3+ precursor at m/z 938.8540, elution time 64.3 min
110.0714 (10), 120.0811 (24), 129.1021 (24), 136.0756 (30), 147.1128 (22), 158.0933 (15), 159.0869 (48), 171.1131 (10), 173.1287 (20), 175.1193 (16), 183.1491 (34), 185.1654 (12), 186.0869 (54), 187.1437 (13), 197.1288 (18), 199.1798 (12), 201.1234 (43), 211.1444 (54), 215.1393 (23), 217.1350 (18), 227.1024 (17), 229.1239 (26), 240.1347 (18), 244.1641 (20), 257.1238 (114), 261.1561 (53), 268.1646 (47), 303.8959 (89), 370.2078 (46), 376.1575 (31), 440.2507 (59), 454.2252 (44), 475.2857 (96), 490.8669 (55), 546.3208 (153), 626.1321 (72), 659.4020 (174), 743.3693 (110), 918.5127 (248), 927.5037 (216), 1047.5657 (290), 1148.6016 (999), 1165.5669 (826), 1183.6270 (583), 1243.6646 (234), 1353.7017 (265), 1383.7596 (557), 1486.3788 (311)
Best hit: NAAITLNKLEDLGISITESTAIATLNK
Estimated probability: 90%
Theoretical neutral mass: 2813.5386 Da
Precursor mass error: +0.6 ppm
Share of listed intensity explained: 49%
Backbone bonds with an ion: 12 of 26
From protein: Methyltransferase FkbM domain-containing protein (PPAR00522_LOCUS21327, A0A7S0VJY9)
Position in protein: 307-333
Measured neutral mass: 2813.540 Da
Residues the ladder does not order: N1-A2, T5-D11, L12-I16, S19-A21, T24-L25
Assigned peaks:
ion	m/z
y1-H2O+	129.1021
y1+	147.1128
a2+	158.0933
internal-LG	171.1131
internal-IS-CO	173.1287
b2+	186.0869
internal-IT-CO	187.1437
internal-IT-H2O	197.1288
internal-IS	201.1234
internal-IT	215.1393
b3+	257.1238
y2+	261.1561
b4+	370.2078
b5-NH3+	454.2252
y4+	475.2857
y5+	546.3208
y6+	659.4020
y9+	918.5127
y10+	1047.5657
y11+	1148.6016
b11+	1183.6270

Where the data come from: The biological source of the sample is Polytomella sp. SAG 198.80. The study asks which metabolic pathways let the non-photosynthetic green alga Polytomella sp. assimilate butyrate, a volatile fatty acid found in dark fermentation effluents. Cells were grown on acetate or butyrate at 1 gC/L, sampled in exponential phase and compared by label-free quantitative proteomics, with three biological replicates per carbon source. Sample details: strain: SAG 198.80; material: cells; medium: HAP medium with acetate (1 gC/L); time: exponential growth phase. The peptides result from digestion with trypsin. Instrument used: Q Exactive HF.